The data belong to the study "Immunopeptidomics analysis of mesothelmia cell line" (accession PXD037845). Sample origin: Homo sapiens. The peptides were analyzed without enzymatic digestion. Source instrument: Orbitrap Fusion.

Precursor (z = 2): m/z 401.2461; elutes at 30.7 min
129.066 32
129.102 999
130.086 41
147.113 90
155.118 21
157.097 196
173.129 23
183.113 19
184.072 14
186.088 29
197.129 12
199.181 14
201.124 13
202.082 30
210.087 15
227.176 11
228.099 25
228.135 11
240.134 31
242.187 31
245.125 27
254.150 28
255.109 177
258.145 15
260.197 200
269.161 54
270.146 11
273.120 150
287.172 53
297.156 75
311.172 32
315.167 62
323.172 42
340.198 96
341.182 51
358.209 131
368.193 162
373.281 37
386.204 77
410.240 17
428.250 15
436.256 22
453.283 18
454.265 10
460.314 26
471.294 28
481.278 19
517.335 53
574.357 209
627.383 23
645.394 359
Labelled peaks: 147.113 (y1) | 260.197 (y2) | 373.281 (y3) | 460.314 (y4) | 517.335 (y5) | 574.357 (y6) | 645.394 (y7) | 157.097 (b2) | 228.135 (b3) | 130.086 (y1-NH3) | 242.187 (y2-H2O) | 627.383 (y7-H2O) | 129.102 (a2) | 129.066 (internal-AG) | 173.129 (internal-SI-CO) | 183.113 (internal-SI-H2O) | 184.072 (internal-GGS-H2O) | 186.088 (internal-AGG) | 199.181 (internal-IL-CO) | 201.124 (internal-SI) | 202.082 (internal-GGS) | 227.176 (internal-IL) | 240.134 (internal-GSI-H2O) | 258.145 (internal-GSI) | 273.120 (internal-AGGS) | 315.167 (internal-GGSI)
Suggested sequence: GVAGGSILK
Estimated probability: 0.99
Alternatives: -
Modifications: none
Chemical formula: C35H64N10O11
Calculated mass: 800.4756 Da
Bonds covered: 7 of 8
Residues whose order the peaks leave open: G1-V2